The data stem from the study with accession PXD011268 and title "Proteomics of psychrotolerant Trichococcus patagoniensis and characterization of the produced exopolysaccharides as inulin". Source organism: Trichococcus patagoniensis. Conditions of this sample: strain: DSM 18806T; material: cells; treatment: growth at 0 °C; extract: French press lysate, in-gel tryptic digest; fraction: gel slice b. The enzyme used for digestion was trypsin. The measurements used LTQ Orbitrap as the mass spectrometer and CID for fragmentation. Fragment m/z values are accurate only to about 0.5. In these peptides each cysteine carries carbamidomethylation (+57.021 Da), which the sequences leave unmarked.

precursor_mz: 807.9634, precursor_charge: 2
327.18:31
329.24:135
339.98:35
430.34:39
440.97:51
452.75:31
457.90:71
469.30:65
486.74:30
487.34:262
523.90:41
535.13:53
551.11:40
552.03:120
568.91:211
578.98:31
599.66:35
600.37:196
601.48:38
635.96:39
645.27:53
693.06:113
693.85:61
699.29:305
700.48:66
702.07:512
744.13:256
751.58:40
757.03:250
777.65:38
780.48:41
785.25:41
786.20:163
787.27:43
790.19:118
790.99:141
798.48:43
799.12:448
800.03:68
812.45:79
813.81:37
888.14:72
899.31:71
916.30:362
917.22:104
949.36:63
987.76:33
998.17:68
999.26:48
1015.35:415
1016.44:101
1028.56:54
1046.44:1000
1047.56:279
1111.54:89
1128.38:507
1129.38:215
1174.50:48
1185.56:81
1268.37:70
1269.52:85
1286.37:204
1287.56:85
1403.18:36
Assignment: LVNNQPHIVIGTPGR (99%)
Theoretical neutral mass: 1613.9002 Da
Bonds covered: 11 of 14
From protein: DEAD-box ATP-dependent RNA helicase CshB (cshB, A0A2T5ILC8)
Peak annotations:
1046.44  y10
702.07  y13^2
1128.38  b10
799.12  parent-18^2
1015.35  b9
916.30  b8
699.29  y7
1047.56  y10+i
487.34  y5
1129.38  b10+i
568.91  b5
1286.37  b12
600.37  y6
786.20  b7-17
329.24  y3
552.03  b5-17
917.22  b8+i
1016.44  b9+i
1111.54  b10-17
1269.52  b12-17
1287.56  b12+i
1185.56  b11
812.45  y8
899.31  b8-17
700.48  y7+i
949.36  y9
1028.56  y10-18
440.97  b4
1174.50  y11
787.27  b7-17+i
785.25  b7-18
551.11  b5-18
601.48  y6+i
327.18  b3